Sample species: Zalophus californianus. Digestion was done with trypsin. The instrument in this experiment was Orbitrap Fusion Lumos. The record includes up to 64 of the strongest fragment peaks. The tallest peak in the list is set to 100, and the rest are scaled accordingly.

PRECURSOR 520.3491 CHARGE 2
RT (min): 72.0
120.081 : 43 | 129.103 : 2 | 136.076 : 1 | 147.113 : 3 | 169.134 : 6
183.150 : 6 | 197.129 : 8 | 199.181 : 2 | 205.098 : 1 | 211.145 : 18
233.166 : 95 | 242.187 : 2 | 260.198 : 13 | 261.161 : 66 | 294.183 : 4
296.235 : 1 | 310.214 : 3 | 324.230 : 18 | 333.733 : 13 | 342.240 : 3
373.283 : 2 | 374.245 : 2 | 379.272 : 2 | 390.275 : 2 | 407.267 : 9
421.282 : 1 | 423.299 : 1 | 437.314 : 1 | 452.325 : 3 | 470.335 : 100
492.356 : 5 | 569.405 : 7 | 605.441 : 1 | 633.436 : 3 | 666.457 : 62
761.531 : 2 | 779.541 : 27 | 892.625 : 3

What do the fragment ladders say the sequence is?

The neutral mass is 1038.684 Da for the 2+ precursor at m/z 520.3491.

y series from the C-terminal end, starting value H2O + H+ (19.018):
y1 147.113: +128.095 = K
y2 260.198: +113.085 = L/I
y3 373.283: +113.085 = L/I
y4 470.335: +97.052 = P
y5 569.405: +99.070 = V
y6 666.457: +97.052 = P
y7 779.541: +113.084 = L/I
y8 892.625: +113.084 = L/I
How far from the last y ion to MH+? 147.07 = F

b series, N-terminal residue first, counted from a proton (1.007):
b2 261.161: +260.154 = a gap (could be F + L/I, in either order)
b3 374.245: +113.084 = L/I

The peptide comes out as FLLPVPLLK, calculated mass 1038.684 Da. These steps cannot tell L from I.

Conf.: high
Matched peaks: 120.081 is F immonium, 129.103 is y1-H2O, 147.113 is y1, 169.134 is internal-PV-CO, 183.150 is internal-LP-CO, 197.129 is internal-PV, 211.145 is internal-LP, 233.166 is a2, 242.187 is y2-H2O, 260.198 is y2, 261.161 is b2, 294.183 is internal-PVP, 310.214 is internal-LPV, 324.230 is internal-LLP, 333.733 is y6(2+), 373.283 is y3, 374.245 is b3, 390.275 is y7(2+), 407.267 is internal-LPVP, 423.299 is internal-LLPV, 452.325 is y4-H2O, 470.335 is y4, 569.405 is y5, 666.457 is y6, 779.541 is y7, 892.625 is y8